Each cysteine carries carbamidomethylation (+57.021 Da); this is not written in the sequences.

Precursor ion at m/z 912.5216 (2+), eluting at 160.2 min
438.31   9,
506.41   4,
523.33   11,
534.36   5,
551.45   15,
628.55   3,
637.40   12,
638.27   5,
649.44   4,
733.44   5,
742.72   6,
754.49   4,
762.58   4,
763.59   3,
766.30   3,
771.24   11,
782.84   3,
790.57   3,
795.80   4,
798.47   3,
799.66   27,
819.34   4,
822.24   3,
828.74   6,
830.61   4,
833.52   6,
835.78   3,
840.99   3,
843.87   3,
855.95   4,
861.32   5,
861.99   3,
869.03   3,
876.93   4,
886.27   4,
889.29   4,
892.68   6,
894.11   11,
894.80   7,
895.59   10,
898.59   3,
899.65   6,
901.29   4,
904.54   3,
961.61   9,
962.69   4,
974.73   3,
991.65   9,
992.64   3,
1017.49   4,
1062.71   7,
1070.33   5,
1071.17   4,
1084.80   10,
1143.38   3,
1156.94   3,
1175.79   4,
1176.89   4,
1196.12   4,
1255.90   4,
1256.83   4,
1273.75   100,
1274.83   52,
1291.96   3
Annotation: 438.31 -> b5; 534.36 -> y4; 551.45 -> b6; 637.40 -> y12^2; 649.44 -> y5; 771.24 -> y15^2; 799.66 -> y16^2; 833.52 -> y7; 904.54 -> y8; 961.61 -> y9; 962.69 -> y9 isotope; 991.65 -> b11; 992.64 -> b11 isotope; 1175.79 -> b13; 1273.75 -> y12; 1274.83 -> y12 isotope
Candidates:
* LLGGPIPNTGAALDFVLR (prob. 0.99)
Modifications: none
Elemental formula: C84H138N22O23
Precursor error: -1.0 ppm
Explained intensity: 56%
Backbone bonds with an ion: 9 of 17
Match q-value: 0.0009
Cleavage: one end was not made by the enzyme
Order not shown by the fragments: G4-P5, P7-T9, A12-L13, F15-R18

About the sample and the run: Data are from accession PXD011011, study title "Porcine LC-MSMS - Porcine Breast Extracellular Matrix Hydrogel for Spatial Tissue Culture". Biological source: Sus scrofa domesticus. Sample details: material: decellularized breast fatty tissue extracellular matrix. Proteins were digested with trypsin. The peptides were measured on LTQ Orbitrap Elite. Expect fragment mass errors of up to 0.5 m/z.